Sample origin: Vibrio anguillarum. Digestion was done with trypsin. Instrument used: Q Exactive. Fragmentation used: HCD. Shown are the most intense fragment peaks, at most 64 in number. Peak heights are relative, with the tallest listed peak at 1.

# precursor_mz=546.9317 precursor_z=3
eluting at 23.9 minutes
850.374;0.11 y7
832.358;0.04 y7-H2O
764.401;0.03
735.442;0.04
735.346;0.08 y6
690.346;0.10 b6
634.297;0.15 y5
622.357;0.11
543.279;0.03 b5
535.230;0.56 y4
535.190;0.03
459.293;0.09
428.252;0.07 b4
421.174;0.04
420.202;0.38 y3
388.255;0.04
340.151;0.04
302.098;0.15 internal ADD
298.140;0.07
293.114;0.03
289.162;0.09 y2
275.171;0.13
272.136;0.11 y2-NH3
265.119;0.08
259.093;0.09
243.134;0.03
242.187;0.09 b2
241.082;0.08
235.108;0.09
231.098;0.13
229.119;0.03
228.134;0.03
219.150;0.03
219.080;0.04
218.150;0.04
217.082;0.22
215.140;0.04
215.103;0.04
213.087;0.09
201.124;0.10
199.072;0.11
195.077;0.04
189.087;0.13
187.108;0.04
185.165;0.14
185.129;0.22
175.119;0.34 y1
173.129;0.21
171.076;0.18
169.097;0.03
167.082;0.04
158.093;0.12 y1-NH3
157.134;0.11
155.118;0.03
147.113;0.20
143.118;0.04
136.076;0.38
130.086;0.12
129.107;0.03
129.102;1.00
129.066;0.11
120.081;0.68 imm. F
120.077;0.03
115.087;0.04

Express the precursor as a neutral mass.
The value is 1637.773 Da, the product of (m/z − 1.00728) and 3.

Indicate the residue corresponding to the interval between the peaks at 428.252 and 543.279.
With a residue mass of 115.027, aspartate (D) matches the gap of 115.027.

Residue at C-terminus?
Arginine, i.e. R.

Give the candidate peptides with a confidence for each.
LKADDFVDTVDMNR
Estimated confidence: 0.99

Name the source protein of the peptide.
Elongation factor P-like protein (yeiP, A0A191W4J5), residues 56 to 69.

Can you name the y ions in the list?
y1, y2, y3, y4, y5, y6 and y7.

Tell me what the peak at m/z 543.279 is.
The ion b5 gives the peak at m/z 543.279; it corresponds to the first 5 residues (LKADD), charge 1+.